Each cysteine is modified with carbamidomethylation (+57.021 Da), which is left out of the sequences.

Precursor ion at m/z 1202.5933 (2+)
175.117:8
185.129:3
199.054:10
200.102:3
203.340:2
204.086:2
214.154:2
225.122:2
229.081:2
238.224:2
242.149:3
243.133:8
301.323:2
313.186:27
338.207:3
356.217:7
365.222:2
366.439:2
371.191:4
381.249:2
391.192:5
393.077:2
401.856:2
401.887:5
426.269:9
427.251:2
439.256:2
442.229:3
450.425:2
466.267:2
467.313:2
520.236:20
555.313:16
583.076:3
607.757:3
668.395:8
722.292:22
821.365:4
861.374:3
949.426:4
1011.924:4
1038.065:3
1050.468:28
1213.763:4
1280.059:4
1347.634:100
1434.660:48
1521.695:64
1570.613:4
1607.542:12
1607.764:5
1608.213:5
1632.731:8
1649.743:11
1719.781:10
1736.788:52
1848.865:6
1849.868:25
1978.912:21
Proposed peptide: LAQIEISQSSPSLTQVSDESER
Match probability: 0.99
Not ruled out: -
Modified residues: none | Formula: C99H166N28O41 | Calculated mass: 2403.1765 Da | Precursor mass error: -1.9 ppm | Bonds covered: 16 of 21 | Source protein: glycogenin glucosyltransferase (A0A3Q0KC44) | Position in protein: 269-290 | Taxon: Schistosoma mansoni
Matched peaks: y1 at 175.117; b2 at 185.129; int(AQ) at 200.102; int(QI-CO) at 214.154; int(IE-H2O) at 225.122; int(QI) at 242.149; int(IE) at 243.133; b3 at 313.186; int(IEI-H2O) at 338.207; int(IEI) at 356.217; int(QIE) at 371.191; y3 at 391.192; b4 at 426.269; int(AQIE) at 442.229; y4 at 520.236; b5 at 555.313; b6 at 668.395; y6 at 722.292; y7 at 821.365; y8 at 949.426; y9 at 1050.468; y12 at 1347.634; y13 at 1434.660; y14 at 1521.695; y15-NH3 at 1632.731; y15 at 1649.743; y16 at 1736.788; y17 at 1849.868; y18 at 1978.912

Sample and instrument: This one is from Schistosoma mansoni. Recorded for this sample: material: esophageal fragment of adult worm; time: adult, 45 days after mouse infection. Digestion protease: trypsin. Measurements were performed with Q Exactive HF as the instrument.